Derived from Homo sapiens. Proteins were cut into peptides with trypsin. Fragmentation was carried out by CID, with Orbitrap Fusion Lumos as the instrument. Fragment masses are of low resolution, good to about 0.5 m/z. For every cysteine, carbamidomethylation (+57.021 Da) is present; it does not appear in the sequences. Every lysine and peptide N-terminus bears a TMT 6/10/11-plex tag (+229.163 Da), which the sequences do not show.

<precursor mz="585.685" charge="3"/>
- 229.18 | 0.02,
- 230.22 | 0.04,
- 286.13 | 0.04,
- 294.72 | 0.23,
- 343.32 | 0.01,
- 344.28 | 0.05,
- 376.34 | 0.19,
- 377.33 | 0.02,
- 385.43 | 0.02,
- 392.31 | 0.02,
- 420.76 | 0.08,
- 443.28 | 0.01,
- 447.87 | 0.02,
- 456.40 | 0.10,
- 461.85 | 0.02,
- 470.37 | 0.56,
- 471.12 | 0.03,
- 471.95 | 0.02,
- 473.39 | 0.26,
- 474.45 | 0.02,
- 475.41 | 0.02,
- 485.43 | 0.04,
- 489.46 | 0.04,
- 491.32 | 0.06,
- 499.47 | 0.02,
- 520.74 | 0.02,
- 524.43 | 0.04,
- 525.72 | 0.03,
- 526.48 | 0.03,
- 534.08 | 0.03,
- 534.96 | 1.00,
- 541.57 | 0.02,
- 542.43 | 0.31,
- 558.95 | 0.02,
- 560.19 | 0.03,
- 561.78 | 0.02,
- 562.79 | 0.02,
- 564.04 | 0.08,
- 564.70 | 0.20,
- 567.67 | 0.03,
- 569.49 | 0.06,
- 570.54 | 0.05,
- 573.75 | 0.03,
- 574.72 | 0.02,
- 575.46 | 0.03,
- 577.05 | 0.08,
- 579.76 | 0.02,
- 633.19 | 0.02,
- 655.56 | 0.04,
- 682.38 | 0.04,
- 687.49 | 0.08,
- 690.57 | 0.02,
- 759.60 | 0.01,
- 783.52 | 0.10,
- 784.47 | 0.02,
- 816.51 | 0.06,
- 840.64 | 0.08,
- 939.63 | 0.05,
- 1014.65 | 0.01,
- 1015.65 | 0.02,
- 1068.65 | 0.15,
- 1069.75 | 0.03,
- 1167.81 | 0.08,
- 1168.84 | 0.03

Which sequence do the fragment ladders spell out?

Charge 3+ and m/z 585.685 put the neutral mass of the precursor at 1754.033 Da.

y series, read from the C-terminus, beginning at water plus a proton (19.018):
y1 376.34: +357.32 = K(+229.16)
y2 491.32: +114.98 = possibly D
y4 687.49: +196.17 = tentatively P + V, order unknown
y5 816.51: +129.02 = E
Difference between MH+ and the last y ion: 938.53 = a gap (residues unknown)

b series read N-terminus first; origin at a proton (1.007):
b1 343.32: +342.31 = L/I with the terminal +229.16
b2 456.40: +113.08 = L/I
b4 655.56: +199.16 = tentatively A + Q, order unknown
b5 783.52: +127.96 = Q
b6 840.64: +57.12 = G
b7 939.63: +98.99 = V
b8 1068.65: +129.02 = E
b9 1167.81: +99.16 = V
(MH+ - H2O) less the final b ion: 569.22 = a gap (residues unknown)

Joining the ladders at b 1167.81 and y 491.32: 96.92 = P

Result: LL[gap 199.16]QGVEVP[gap 114.98]K, incomplete where a mass is shown. L stands for leucine or isoleucine, which have the same mass.

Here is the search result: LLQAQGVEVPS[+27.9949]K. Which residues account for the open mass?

199.16 Da is QA, whose residues add up to 199.096.
114.98 Da is S[+27.9949], whose residues add up to 115.027.
Calculated mass 1754.034 Da; observed 1754.033 Da.

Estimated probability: 90%
Explained peaks:
y(3)++: 294.72
b(1): 343.32
y(4)++: 344.28
y(1): 376.34
y(1) M+1: 377.33
b(6)++: 420.76
b(2): 456.40
b(7)++: 470.37
y(2)-H2O: 473.39
y(2)-H2O M+1: 474.45
y(2): 491.32
b(8)++: 534.96
b(9)-H2O++: 575.46
b(4): 655.56
y(4): 687.49
b(11)++: 690.57
b(5): 783.52
b(5) M+1: 784.47
y(5): 816.51
b(6): 840.64
b(7): 939.63
b(8): 1068.65
b(8) M+1: 1069.75
b(9): 1167.81
b(9) M+1: 1168.84